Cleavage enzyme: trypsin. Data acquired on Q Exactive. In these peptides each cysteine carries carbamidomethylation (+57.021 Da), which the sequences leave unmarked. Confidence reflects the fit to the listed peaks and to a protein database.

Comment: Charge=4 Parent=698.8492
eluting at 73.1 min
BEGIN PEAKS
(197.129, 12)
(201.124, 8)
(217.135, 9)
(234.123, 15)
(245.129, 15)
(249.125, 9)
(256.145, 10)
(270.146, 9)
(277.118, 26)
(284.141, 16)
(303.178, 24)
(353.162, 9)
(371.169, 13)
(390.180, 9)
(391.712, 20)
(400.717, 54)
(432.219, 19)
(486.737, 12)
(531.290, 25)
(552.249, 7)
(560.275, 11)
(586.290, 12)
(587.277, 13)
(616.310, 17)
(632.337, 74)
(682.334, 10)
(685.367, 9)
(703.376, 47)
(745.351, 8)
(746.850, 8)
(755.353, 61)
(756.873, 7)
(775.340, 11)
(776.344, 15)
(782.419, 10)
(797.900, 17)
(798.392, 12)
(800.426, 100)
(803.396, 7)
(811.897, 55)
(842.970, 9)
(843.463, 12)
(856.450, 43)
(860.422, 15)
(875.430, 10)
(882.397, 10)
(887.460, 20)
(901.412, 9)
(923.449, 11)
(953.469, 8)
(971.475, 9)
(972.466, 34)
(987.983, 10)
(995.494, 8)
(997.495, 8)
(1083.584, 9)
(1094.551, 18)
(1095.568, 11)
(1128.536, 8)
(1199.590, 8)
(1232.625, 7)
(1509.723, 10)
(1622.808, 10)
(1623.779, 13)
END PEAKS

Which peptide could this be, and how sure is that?
NFQFAHHLVHYDLPWSPATVEQR
Estimated probability: 0.99

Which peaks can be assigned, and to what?
201.124 internal-TV; 234.123 a2; 256.145 internal-PW-CO; 270.146 internal-PAT; 284.141 internal-PW; 303.178 y2; 353.162 internal-PWS-H2O; 371.169 internal-PWS; 390.180 b3; 391.712 y7-H2O++; 400.717 y7++; 432.219 y3; 531.290 y4; 616.310 b10++; 632.337 y5; 685.367 y6-H2O; 703.376 y6; 745.351 b6; 746.850 b12-NH3++; 755.353 b12++; 782.419 y7-H2O; 800.426 y7; 803.396 b13-NH3++; 811.897 b13++; 860.422 b14++; 882.397 b7; 887.460 y8; 953.469 b15++; 987.983 b16-H2O++; 995.494 b8; 1094.551 b9; 1509.723 b12; 1622.808 b13

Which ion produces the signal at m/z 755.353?
It is b12++ at m/z 755.353: the first 12 residues (NFQFAHHLVHYD), charge 2+.

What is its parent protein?
RNA polymerase-associated protein RapA (MXAN_0737, Q1DEC0), residues 582 to 604.

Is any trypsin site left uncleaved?
No missed cleavages.

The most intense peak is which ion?
The peak at m/z 800.426 is y7: the last 7 residues (PATVEQR), charge 1+.